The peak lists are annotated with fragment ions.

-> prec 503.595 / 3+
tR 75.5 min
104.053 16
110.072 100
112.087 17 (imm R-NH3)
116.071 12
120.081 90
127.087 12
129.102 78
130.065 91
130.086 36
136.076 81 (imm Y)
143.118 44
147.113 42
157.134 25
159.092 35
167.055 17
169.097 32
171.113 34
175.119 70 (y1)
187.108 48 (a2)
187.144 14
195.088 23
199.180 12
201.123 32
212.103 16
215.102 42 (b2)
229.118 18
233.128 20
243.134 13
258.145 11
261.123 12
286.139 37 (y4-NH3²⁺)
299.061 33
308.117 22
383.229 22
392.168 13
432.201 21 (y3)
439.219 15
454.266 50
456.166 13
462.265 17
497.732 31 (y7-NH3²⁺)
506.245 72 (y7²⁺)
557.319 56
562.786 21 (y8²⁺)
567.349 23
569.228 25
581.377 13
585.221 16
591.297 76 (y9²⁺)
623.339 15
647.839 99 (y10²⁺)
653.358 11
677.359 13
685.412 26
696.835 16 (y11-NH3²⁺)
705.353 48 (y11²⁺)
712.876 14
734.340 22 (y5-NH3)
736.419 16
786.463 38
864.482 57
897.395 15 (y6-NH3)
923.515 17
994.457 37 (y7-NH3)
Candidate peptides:
- VDIGLPYYRPC[Carbamidomethyl]R | very strong
Chemical formula: C68H105N19O18S | Theoretical neutral mass: 1507.7606 Da | Matched intensity: 36% | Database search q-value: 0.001 | Observed mass: 1507.763 Da

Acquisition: Source species: Dicentrarchus labrax. Conditions of this sample: material: liver; time: 85 days of feeding. The enzyme used for digestion was trypsin. Acquisition instrument: Q Exactive.